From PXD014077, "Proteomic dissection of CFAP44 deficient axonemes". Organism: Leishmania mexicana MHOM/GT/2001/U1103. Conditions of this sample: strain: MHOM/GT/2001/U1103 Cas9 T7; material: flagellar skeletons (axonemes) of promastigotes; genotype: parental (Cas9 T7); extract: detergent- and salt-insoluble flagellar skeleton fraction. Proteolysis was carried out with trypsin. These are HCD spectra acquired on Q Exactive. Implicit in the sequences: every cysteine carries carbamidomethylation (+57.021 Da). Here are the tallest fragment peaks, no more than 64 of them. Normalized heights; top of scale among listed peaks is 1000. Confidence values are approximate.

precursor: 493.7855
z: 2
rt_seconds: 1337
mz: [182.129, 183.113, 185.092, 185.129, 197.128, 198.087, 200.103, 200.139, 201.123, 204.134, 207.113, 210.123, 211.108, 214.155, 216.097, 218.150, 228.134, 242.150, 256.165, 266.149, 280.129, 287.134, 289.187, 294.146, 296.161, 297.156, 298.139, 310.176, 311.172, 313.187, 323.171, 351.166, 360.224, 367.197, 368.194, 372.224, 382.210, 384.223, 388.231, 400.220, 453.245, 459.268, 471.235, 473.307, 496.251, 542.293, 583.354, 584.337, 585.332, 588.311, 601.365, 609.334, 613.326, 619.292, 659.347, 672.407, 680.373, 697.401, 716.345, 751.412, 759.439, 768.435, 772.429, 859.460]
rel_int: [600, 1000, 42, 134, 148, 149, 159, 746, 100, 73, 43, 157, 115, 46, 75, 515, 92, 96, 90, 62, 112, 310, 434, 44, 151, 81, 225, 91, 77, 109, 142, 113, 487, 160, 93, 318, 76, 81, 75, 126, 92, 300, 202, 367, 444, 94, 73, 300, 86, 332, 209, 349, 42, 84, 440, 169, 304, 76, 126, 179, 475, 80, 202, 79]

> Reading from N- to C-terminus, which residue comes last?
Lysine, symbol K.

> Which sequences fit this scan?
QVSAQLAAAK (prob. 0.99)

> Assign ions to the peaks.
185.13	LA internal
200.10	AQ internal
200.14	a(2)
201.12	y(2)-17
210.12	b(2)-18
211.11	b(2)-17
214.16	QL-28 internal
218.15	y(2)
228.13	b(2)
242.15	QL internal
256.17	LAA internal
287.13	SAQ internal
289.19	y(3)
297.16	b(3)-18
298.14	b(3)-17
313.19	AQL internal
360.22	y(4)
368.19	b(4)-18
384.22	AQLA internal
473.31	y(5)
496.25	b(5)-18
584.34	y(6)-17
601.37	y(6)
609.33	b(6)-18
672.41	y(7)
680.37	b(7)-18
751.41	b(8)-18
759.44	y(8)
Likely co-fragmented peptide: QSIAEAAAAR/2 at m/z 494.27, with b(2) 216.10, y(4) 388.23, b(4) 400.22, y(5) 459.27, y(6) 588.31, y(7) 659.35, y(8) 772.43, y(9) 859.46